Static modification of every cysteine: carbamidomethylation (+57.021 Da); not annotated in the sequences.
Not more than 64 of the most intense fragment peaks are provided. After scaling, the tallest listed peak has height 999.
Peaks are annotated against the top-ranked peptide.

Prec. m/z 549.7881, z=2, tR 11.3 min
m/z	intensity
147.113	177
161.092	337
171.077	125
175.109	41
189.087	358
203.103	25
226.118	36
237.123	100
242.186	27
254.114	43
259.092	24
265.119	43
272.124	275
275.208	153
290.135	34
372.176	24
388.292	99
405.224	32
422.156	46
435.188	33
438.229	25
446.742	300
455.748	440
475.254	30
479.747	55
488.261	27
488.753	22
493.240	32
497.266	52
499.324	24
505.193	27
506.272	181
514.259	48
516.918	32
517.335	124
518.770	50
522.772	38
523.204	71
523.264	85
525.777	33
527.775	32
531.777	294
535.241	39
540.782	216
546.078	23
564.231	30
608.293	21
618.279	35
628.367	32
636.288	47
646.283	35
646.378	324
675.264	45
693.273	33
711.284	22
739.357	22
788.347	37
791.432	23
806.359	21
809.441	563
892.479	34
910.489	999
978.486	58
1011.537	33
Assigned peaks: [(147.11, "y1"), (275.21, "y2"), (388.29, "y3"), (517.34, "y4"), (646.38, "y5"), (809.44, "y6"), (405.22, "y6++"), (910.49, "y7"), (455.75, "y7++"), (1011.54, "y8"), (506.27, "y8++"), (189.09, "b2"), (290.14, "b3"), (711.28, "b6"), (499.32, "y4-H2O"), (628.37, "y5-H2O"), (791.43, "y6-H2O"), (892.48, "y7-H2O"), (446.74, "y7-H2O++"), (497.27, "y8-H2O++"), (171.08, "b2-H2O"), (272.12, "b3-H2O"), (435.19, "b4-H2O"), (564.23, "b5-H2O"), (693.27, "b6-H2O"), (806.36, "b7-H2O"), (161.09, "a2"), (540.78, "parent-H2O++"), (175.11, "int(TT-CO)"), (203.10, "int(TT)"), (237.12, "int(TY-CO)"), (242.19, "int(IK)"), (259.09, "int(EE)"), (265.12, "int(TY)"), (372.18, "int(EEI)"), (422.16, "int(YEE)"), (523.20, "int(TYEE)"), (535.24, "int(YEEI)")]
Call: STTYEEIKK
Probability correct: 99%
Also possible: none found
Intensity explained: 82% | Bonds covered: 8 of 8 | Neutral mass: 1097.562 Da | Stretches of unproven order: none

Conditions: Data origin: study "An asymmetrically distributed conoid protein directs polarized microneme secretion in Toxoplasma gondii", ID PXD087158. Sampled organism(s): Toxoplasma gondii ME49. Recorded for this sample: extract: streptavidin enrichment of biotinylated proteins, in-gel tryptic digest. Proteolysis: trypsin.